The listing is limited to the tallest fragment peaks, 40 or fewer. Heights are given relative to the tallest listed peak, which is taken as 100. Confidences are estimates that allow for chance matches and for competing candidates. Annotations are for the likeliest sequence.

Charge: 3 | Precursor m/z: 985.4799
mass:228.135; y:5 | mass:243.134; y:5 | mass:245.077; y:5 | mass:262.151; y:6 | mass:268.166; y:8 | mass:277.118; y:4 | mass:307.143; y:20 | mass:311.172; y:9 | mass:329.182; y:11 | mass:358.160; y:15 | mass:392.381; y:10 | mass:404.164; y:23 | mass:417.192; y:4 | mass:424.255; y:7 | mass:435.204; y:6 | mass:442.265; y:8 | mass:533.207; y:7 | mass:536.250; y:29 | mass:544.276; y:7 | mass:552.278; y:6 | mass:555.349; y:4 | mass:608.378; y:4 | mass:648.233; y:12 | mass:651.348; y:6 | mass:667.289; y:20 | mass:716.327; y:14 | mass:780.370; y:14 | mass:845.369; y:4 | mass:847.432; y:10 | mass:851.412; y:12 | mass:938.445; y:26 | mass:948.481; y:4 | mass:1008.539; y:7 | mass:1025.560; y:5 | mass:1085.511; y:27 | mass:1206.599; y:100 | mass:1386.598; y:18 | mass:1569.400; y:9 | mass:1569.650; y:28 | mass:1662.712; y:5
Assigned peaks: 228.135 = b(2) | 245.077 = internal-DE | 268.166 = internal-PGL | 277.118 = internal-FE | 307.143 = y(2) | 311.172 = b(3)-H2O | 329.182 = b(3) | 417.192 = y(3)-H2O | 424.255 = b(4)-H2O | 435.204 = y(3) | 442.265 = b(4) | 536.250 = y(4) | 544.276 = internal-PGLFE | 555.349 = b(5) | 608.378 = b(6)-H2O | 667.289 = y(5) | 780.370 = y(6) | 851.412 = y(7) | 938.445 = y(8) | 1008.539 = b(10)-NH3 | 1025.560 = b(10) | 1085.511 = y(9) | 1386.598 = y(12) | 1662.712 = y(14)
Proposed peptide: INTLLANGEVPGLFEGDEFSALMTQC[+57.0215]K (high, 99%)
Molecular formula: C129H204N32O43S2
Calculated monoisotopic mass: 2953.4201 Da
Precursor mass error: -0.8 ppm
Share of listed intensity explained: 50%
Bond coverage: 15 of 26
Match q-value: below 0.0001

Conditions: The sample material stems from Schistosoma mansoni. The study maps the proteins of the esophagus and gut of adult Schistosoma mansoni to find vaccine candidates targeted by protective immunity. Dissected esophageal fragments and male heads were compared by shotgun proteomics with the posterior third of the male body, used as a reference proteome for relative quantification. Sample conditions: material: esophageal fragment; time: adult, 45 days after mouse infection. Digestion protease: trypsin.